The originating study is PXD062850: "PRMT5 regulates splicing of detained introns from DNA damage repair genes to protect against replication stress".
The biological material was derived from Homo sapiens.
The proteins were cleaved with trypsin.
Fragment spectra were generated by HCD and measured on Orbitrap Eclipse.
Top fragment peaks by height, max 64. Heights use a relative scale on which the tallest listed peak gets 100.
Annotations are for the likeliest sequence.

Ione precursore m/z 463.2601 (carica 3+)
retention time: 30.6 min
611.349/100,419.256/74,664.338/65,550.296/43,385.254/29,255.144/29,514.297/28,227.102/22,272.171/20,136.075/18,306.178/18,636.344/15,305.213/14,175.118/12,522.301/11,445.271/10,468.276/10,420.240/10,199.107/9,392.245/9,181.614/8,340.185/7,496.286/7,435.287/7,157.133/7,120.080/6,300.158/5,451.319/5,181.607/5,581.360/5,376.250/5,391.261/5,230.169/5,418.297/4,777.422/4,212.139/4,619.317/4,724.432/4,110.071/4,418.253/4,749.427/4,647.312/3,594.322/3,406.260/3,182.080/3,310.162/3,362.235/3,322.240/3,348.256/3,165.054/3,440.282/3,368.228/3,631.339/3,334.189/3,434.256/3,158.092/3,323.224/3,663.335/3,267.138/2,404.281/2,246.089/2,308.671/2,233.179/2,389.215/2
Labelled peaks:
m/z 175.118: y1 +R
m/z 272.171: y2 +P
m/z 385.254: y3 +I
m/z 514.297: y4 +E
m/z 611.349: y5 +P
m/z 306.178: y5 2+
m/z 724.432: y6 +L
m/z 419.256: b1 +[+304.2071]-N
m/z 550.296: b2 +M
m/z 664.338: b3 +N
m/z 777.422: b4 +L
m/z 158.092: y1-NH3
m/z 255.144: y2-NH3
m/z 368.228: y3-NH3
m/z 496.286: y4-H2O
m/z 594.322: y5-NH3
m/z 647.312: b3-NH3
m/z 391.261: a1
m/z 522.301: a2
m/z 636.344: a3
m/z 749.427: a4
m/z 199.107: int(PE-CO)
m/z 227.102: int(PE)
m/z 246.089: int(MN)
m/z 340.185: int(LPE)
m/z 305.213: tag ion
Interpretation: [+304.2071]-NMNLPEIPR [0.99]
PTMs: a TMTpro tag on the N-terminus | Molecular formula: C54[13C]7H103N15[15N]2O17S | Share of listed intensity explained: 74% | Protein's organism: Homo sapiens | Residues the ladder does not order: none